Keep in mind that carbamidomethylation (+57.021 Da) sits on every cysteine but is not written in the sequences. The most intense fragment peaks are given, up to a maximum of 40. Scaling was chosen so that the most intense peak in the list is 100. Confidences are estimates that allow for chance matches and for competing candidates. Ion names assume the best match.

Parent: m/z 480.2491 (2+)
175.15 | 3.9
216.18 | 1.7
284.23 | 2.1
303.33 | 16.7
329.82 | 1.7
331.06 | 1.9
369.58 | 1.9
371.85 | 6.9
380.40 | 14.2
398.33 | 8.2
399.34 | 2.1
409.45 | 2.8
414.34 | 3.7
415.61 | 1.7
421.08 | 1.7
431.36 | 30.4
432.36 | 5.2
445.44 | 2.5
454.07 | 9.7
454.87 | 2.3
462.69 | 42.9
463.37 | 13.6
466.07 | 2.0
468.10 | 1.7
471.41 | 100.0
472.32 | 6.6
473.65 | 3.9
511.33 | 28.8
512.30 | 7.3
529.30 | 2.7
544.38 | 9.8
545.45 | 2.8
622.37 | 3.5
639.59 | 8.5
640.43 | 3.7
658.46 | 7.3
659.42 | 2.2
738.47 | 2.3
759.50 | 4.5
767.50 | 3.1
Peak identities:
175.15,y1
303.33,y2
431.36,y3
544.38,y4
658.46,y5
759.50,y6
380.40,y6^2
529.30,b5
414.34,y3-NH3
284.23,b3-H2O
398.33,b4-H2O
511.33,b5-H2O
767.50,b7-H2O
471.41,precursor-H2O^2
432.36,y3 M+1
545.45,y4 M+1
659.42,y5 M+1
Shortlist:
1. EATNLQQR, 0.99
Modifications: none
Chemical formula: C38H66N14O15
Share of listed intensity explained: 65%
Bond coverage: 6 of 7
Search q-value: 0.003
Neutral mass: 958.484 Da
Order not shown by the fragments: E1-A2

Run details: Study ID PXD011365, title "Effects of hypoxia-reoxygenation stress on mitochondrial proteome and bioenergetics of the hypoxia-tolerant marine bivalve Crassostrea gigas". Sample source (organism): Magallana gigas. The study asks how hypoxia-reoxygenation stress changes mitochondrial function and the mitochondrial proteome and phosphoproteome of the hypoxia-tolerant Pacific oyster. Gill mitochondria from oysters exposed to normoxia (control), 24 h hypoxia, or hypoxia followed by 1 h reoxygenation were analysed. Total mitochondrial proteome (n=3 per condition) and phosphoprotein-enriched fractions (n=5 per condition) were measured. Digest: trypsin. Fragment masses are of low resolution, good to about 0.5 m/z.